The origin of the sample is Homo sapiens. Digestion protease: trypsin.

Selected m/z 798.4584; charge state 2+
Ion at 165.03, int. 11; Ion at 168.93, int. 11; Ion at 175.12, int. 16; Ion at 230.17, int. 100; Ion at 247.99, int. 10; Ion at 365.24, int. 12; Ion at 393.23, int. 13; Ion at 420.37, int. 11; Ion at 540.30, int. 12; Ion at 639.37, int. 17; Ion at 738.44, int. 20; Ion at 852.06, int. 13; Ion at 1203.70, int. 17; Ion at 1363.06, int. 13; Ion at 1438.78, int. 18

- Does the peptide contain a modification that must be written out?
  Yep: a TMT 6/10/11-plex tag on the N-terminus.

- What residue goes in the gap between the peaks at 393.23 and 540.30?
  The observed gap, 147.07, agrees with the residue mass of phenylalanine (F), 147.07.

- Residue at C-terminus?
  Residue: arginine (R).

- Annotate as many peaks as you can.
  175.12 -> y1 +R, 1203.70 -> y10, 393.23 -> b1 +(tmt)-Y, 540.30 -> b2 +F, 639.37 -> b3 +V, 738.44 -> b4 +V, 365.24 -> a1, 230.17 -> cleaved tag

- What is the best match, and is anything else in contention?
  (tmt)-YFVVTNNQLLR (confident)

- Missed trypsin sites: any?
  It has none.

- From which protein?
  Protein mono-ADP-ribosyltransferase PARP16 (PARP16, Q8N5Y8), residues 254 to 264.

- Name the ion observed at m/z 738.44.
  m/z 738.44 is labelled b4, which refers to the first 4 residues (YFVV), charge 1+.

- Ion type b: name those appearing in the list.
  b1, b2, b3 and b4.